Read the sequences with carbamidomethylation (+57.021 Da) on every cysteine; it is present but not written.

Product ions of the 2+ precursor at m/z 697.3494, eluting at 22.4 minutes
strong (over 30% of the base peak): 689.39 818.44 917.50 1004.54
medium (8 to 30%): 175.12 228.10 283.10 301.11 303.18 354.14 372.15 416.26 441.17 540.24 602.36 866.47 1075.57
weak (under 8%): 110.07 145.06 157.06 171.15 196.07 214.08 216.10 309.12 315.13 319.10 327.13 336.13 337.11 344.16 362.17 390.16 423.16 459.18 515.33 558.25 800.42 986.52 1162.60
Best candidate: GSSSASVESSVIGAR (99%)
PTMs: none | Elemental formula: C55H96N18O24 | Monoisotopic mass: 1392.6845 Da | Cleavages seen: 12 of 14 | Protein: Cytochrome c oxidase subunit 4 (NEZAVI_LOCUS3467, A0A9P0EA43) | Position in protein: 17-31 | Peptide ends: one end was not made by the enzyme | Stretches of unproven order: G1-S2, G13-A14
Fragment ions: [(145.06, "b2"), (175.12, "y1"), (214.08, "b3-H2O"), (301.11, "b4-H2O"), (303.18, "y3"), (362.17, "a5"), (372.15, "b5-H2O"), (390.16, "b5"), (416.26, "y4"), (459.18, "b6-H2O"), (515.33, "y5"), (558.25, "b7-H2O"), (602.36, "y6"), (689.39, "y7"), (800.42, "y8-H2O"), (818.44, "y8"), (917.50, "y9"), (986.52, "y10-H2O"), (1004.54, "y10"), (1075.57, "y11"), (1162.60, "y12")]

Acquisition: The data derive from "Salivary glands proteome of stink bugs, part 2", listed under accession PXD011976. Sampled organism(s): Nezara viridula. Sample details: material: salivary glands; sex and stage: mature female; extract: soluble protein extract, trypsin digest. Protein digestion was performed with trypsin. The mass spectrometer used for acquisition was Q Exactive Plus.